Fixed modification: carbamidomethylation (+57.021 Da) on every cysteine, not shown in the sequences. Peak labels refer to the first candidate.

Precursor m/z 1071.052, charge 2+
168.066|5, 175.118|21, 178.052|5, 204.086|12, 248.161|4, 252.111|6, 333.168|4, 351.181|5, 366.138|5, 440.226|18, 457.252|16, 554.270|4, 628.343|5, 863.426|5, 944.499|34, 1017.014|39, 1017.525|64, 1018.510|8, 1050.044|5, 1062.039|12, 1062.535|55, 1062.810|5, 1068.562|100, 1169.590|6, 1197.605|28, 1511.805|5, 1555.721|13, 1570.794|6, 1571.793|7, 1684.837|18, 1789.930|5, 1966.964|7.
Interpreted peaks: y1 175.118; y4-17 440.226; y4 457.252; y5-17 554.270; y8 944.499; parent-18^2 1062.039; parent-17^2 1062.535; b9 1068.562; b10 1197.605; b13 1570.794; b13 13C 1571.793; b14 1684.837; b17 1966.964
Suggested sequence: RGHLFLQTDQ[Deamidated]PIYNPGQR
Reliability: very likely, 85%
Could also be: another sequence or form [long shot, 15%]
Modified residues: deamidation on Q10
Intensity explained: 61%
Cleavages seen: 5 of 17
Observed mass: 2140.089 Da
Residues whose order the peaks leave open: R1-D9, P11-Y13, P15-Q17

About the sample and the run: The sample was taken from Homo sapiens. The sample: material: depleted plasma; treatment: adalimumab; clinical group: axial spondyloarthritis, non-responder. Proteins were proteolysed with trypsin. The instrument was Q Exactive HF.